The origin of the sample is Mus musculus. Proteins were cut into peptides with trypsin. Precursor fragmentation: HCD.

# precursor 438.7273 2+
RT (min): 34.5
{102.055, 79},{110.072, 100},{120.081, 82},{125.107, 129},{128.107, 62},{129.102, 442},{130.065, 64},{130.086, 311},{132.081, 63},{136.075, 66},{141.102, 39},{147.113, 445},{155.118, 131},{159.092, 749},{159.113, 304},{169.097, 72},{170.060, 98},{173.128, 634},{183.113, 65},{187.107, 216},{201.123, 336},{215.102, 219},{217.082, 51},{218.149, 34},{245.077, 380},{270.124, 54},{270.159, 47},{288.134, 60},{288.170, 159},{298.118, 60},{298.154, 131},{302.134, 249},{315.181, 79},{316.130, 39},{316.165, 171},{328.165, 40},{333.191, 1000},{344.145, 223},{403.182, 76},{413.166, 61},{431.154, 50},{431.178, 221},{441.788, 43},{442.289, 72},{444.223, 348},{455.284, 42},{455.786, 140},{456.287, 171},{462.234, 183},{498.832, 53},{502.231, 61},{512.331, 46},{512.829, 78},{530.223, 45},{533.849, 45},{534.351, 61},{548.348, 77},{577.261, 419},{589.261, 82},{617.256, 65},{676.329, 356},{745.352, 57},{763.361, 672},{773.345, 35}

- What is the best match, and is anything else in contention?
  LSVDEWK (0.99)

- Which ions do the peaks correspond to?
  Imm-E (102.06), y1-H2O (129.10), y1-NH3 (130.09), y1 (147.11), Imm-W (159.09), internal-SV-CO (159.11), internal-SV-H2O (169.10), a2 (173.13), b2-H2O (183.11), internal-SV (187.11), b2 (201.12), internal-VD (215.10), internal-DE-CO (217.08), internal-DE (245.08), internal-EW-CO (288.13), internal-EW-H2O (298.12), internal-SVD (302.13), y2-H2O (315.18), internal-EW (316.13), y2-NH3 (316.17), y2 (333.19), internal-VDE (344.15), internal-DEW (431.15), internal-SVDE (431.18), y3-H2O (444.22), y3 (462.23), internal-VDEW (530.22), y4 (577.26), y5 (676.33), y6-H2O (745.35), y6 (763.36)